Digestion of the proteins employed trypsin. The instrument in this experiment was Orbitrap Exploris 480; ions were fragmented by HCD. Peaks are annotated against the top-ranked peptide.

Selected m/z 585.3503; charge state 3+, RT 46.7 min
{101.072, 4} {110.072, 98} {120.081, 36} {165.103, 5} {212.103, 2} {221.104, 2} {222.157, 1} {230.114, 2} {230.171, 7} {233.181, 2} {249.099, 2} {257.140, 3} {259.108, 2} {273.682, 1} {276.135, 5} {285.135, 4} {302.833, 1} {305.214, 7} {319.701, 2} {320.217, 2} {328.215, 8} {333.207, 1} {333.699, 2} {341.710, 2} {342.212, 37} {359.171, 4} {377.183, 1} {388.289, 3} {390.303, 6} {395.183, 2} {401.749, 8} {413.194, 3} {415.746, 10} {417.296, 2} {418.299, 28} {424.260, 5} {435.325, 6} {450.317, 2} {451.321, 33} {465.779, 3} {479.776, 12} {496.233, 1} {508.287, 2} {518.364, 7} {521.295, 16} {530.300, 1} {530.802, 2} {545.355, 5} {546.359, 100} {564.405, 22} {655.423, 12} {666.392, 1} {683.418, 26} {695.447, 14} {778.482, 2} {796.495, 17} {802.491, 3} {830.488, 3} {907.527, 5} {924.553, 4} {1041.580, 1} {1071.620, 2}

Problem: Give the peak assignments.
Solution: y1 +K[TMTpro] = 451.321 | y2 +L = 564.405 | y3 +M = 695.447 | y4 +T = 796.495 | y5 +Q = 924.553 | y6 +F = 1071.620 | b1 +[TMTpro]-L = 418.299 | b2 +Q = 546.359 | b3 +H = 683.418 | b3++ = 342.212 | b4 +F = 830.488 | b4++ = 415.746 | b5++ +Q = 479.776 | b6++ +T = 530.300 | y4-H2O = 778.482 | y5-NH3 = 907.527 | b3-NH3 = 666.392 | b3-H2O++ = 333.207 | b3-NH3++ = 333.699 | b6-H2O = 1041.580 | b6-H2O++ = 521.295 | a1 = 390.303 | a2 = 518.364 | a3 = 655.423 | a4 = 802.491 | QT-H2O internal = 212.103 | QT internal = 230.114 | HF-CO internal = 257.140 | FQ internal = 276.135 | HF internal = 285.135 | FQT-H2O internal = 359.171 | FQT internal = 377.183 | QHF internal = 413.194 | Imm-Q = 101.072 | Imm-H = 110.072 | Imm-F = 120.081 | whole tag = 305.214

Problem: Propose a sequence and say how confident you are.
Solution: [TMTpro]-LQHFQTMLK[TMTpro] (0.99)

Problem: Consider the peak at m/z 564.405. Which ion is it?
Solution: For m/z 564.405, the assignment is y2: the last 2 residues (LK), charge 1+.